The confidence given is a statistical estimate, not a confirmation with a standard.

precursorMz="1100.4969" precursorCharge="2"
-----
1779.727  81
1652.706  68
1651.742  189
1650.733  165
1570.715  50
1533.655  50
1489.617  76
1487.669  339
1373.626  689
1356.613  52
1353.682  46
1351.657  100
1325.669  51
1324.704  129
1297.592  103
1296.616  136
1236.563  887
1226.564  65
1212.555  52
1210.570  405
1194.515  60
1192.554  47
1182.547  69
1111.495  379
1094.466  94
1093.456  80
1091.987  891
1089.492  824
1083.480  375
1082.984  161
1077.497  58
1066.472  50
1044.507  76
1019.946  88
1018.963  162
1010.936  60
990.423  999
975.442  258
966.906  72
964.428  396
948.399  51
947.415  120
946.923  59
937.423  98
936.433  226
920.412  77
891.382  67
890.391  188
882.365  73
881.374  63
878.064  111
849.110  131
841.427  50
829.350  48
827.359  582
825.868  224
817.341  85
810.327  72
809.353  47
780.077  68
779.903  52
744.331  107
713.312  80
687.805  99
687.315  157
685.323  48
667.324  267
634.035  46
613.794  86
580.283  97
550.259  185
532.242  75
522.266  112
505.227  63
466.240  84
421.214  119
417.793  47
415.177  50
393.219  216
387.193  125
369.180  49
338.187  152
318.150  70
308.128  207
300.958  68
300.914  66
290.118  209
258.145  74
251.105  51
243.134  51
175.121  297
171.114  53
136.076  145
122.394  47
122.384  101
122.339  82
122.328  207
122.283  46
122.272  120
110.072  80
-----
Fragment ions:
175.121: y1 +R
338.187: y2 +Y
466.240: y3 +Q
580.283: y4 +N
667.324: y5 +S
990.423: y7 +YC[Carbamidomethyl]
1089.492: y8 +V
1236.563: y9 +F
1487.669: y11 +NH
744.331: y11^2
1650.733: y12 +Y
825.868: y12^2
890.391: y13^2 +E
946.923: y14^2 +L
975.442: y15^2 +G
1018.963: y16^2 +S
251.105: b2 +YS
308.128: b3 +G
421.214: b4 +L
550.259: b5 +E
713.312: b6 +Y
827.359: b7 +N
964.428: b8 +H
1111.495: b9 +F
1210.570: b10 +V
1373.626: b11 +Y
687.315: b11^2
1533.655: b12 +C[Carbamidomethyl]
817.341: y12-NH3^2
881.374: y13-H2O^2
290.118: b3-H2O
532.242: b5-H2O
809.353: b7-H2O
810.327: b7-NH3
947.415: b8-NH3
1094.466: b9-NH3
1192.554: b10-H2O
1356.613: b11-NH3
393.219: a4
685.323: a6
936.433: a8
1091.987: p-NH3^2
171.114: internal-GL
243.134: internal-LE
258.145: internal-SGL
387.193: internal-SGLE
415.177: internal-YNH
110.072: imm(H)
136.076: imm(Y)
1651.742: y12+i
Candidates:
1) YSGLEYNHFVYC[Carbamidomethyl]SNQYR 0.99
Modifications: carbamidomethylation on C12
Molecular formula: C99H134N26O30S
Mass error: +14.2 ppm
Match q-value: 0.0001
Species: Carnobacterium maltaromaticum
Neutral mass: 2198.979 Da
Order not fixed by the main ion series: none

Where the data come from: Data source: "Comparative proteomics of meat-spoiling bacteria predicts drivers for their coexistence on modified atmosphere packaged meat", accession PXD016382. Recorded for this sample: material: bacterial cells; medium: meat simulation medium; time: exponential growth phase. Digested with trypsin. MS/MS on Q Exactive HF-X, fragmentation by HCD.